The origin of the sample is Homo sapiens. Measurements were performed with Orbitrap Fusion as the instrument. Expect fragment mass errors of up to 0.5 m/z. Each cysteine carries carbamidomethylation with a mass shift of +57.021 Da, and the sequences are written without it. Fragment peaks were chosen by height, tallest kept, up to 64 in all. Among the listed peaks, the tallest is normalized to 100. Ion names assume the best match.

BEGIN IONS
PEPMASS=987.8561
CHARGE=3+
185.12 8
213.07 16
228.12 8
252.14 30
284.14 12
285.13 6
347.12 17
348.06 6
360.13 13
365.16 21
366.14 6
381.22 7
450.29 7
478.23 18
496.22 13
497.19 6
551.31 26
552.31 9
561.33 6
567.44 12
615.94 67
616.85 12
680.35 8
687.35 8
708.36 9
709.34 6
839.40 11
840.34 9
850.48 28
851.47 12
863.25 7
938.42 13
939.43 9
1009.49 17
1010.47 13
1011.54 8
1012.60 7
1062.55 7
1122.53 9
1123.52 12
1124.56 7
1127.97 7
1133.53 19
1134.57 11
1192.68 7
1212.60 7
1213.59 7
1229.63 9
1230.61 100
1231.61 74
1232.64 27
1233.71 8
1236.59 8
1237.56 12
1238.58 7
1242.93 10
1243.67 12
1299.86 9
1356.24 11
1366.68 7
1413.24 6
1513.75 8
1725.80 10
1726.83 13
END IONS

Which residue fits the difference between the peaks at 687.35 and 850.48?
The residue mass of tyrosine (Y) is 163.06, which matches the gap of 163.13.

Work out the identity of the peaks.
{"185.12": "y1", "228.12": "y4²⁺", "252.14": "b2", "347.12": "b3-H2O", "365.16": "b3", "366.14": "b3 iso1", "450.29": "a4", "478.23": "b4", "551.31": "y5", "552.31": "y5 iso1", "561.33": "b5-H2O", "567.44": "y10²⁺", "615.94": "y11²⁺", "680.35": "a6", "687.35": "y6", "708.36": "b6", "839.40": "b7", "850.48": "y7", "851.47": "y7 iso1", "938.42": "b8", "939.43": "b8 iso1", "1009.49": "b9", "1010.47": "b9 iso1", "1062.55": "y19²⁺", "1122.53": "b10", "1127.97": "y20²⁺", "1133.53": "y10", "1134.57": "y10 iso1", "1212.60": "y11-H2O", "1213.59": "y11-NH3", "1230.61": "y11", "1231.61": "y11 iso1", "1236.59": "b11", "1242.93": "y22²⁺", "1366.68": "y12", "1413.24": "y25²⁺", "1513.75": "y13", "1725.80": "y15", "1726.83": "y15 iso1"}

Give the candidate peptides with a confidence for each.
HNLITEMVALNPDFK(+8)PPADYK(+8)PPATR(+10)
Estimated confidence: confident, 99%

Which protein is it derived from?
Splicing factor 1 (SF1, Q15637), residues 110 to 135.